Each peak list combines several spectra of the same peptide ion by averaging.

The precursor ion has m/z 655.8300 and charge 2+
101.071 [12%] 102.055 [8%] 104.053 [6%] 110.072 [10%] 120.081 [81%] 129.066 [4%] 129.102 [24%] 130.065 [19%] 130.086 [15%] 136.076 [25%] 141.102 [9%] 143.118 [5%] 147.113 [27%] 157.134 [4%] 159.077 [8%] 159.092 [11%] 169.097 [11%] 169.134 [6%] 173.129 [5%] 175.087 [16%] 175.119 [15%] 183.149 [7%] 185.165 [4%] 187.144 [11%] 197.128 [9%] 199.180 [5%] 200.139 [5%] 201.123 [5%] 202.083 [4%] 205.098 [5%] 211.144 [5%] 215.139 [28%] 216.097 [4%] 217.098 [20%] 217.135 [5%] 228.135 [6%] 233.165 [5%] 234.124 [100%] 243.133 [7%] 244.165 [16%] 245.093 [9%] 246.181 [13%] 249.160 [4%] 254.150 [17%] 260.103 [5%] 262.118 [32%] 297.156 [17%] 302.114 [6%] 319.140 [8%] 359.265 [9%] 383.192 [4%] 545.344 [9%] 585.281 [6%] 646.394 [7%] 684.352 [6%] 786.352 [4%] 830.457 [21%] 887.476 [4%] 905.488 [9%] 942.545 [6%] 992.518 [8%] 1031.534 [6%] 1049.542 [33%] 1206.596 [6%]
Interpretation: NFGSGW[Oxidation]TWLVK
Confidence: 99%
Runners-up: n/a
Cleavages seen: 8 of 10 | Protein match: Superoxide dismutase [Fe] (sodB, P0AGD3) | Location: 118-128 | Species: Escherichia coli
Marked peaks: {"imm. F": 120.081, "y1-H2O": 129.102, "y1-NH3": 130.086, "y1": 147.113, "imm. W": 159.092, "int GSG": 202.083, "int FG": 205.098, "a2": 234.124, "b2-NH3": 245.093, "y2": 246.181, "int GW[Oxidation]": 260.103, "b2": 262.118, "b3-NH3": 302.114, "b3": 319.140, "y3": 359.265, "y4": 545.344, "y5": 646.394, "y6-H2O": 830.457, "y7-H2O": 887.476, "y7": 905.488, "y8": 992.518, "y9-H2O": 1031.534, "y9": 1049.542}

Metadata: The origin of the sample is Escherichia coli. Peptides were fragmented with HCD.